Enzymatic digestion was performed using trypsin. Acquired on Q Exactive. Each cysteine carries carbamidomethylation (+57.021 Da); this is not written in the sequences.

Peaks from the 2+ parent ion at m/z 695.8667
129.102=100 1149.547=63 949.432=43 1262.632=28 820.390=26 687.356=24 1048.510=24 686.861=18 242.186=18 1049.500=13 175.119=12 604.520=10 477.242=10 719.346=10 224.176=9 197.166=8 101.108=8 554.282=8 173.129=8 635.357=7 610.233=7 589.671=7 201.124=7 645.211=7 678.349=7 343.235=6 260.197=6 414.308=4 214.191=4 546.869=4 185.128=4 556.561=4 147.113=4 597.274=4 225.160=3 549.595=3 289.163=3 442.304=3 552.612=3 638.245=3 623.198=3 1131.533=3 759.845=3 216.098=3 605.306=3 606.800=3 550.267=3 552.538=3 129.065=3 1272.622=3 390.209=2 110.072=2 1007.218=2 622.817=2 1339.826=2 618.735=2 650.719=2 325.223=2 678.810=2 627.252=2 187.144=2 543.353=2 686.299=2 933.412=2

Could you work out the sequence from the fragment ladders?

The 2+ precursor ion, m/z 695.8667, has neutral mass 1389.719 Da.

Reading from the C-terminal end, the y series starts at water plus a proton (19.018):
y1 175.119: +156.101 = R
y2 289.163: +114.044 = N
y3 390.209: +101.046 = T
y4 477.242: +87.033 = S
y5 605.306: +128.064 = Q
y6 719.346: +114.040 = N
y7 820.390: +101.044 = T
y8 949.432: +129.042 = E
y9 1048.510: +99.078 = V
y10 1149.547: +101.037 = T
y11 1262.632: +113.085 = L/I
Between the last y ion and the whole peptide (MH+): 128.09 = K

The b series goes from the N-terminus, and its starting value is a proton (1.007):
b2 242.186: +241.179 = a gap that could be K + L/I
b3 343.235: +101.049 = T
b4 442.304: +99.069 = V

Answer: the peptide is KLTVETNQSTNR, with calculated mass 1389.721 Da. Telling L from I takes more than these masses.

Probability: 0.99
Identified fragments: {"y1": 175.119, "y2": 289.163, "y3": 390.209, "y4": 477.242, "y5": 605.306, "y6": 719.346, "y7": 820.390, "y8": 949.432, "y9": 1048.510, "y10": 1149.547, "y11": 1262.632, "b2": 242.186, "b3": 343.235, "b4": 442.304, "y10-H2O": 1131.533, "y11-H2O²⁺": 622.817, "b2-H2O": 224.176, "b2-NH3": 225.160, "b3-H2O": 325.223, "a1": 101.108, "a2": 214.191, "a4": 414.308, "precursor-H2O²⁺": 686.861, "precursor-NH3²⁺": 687.356, "int TV-CO": 173.129, "int TV": 201.124, "int TN": 216.098}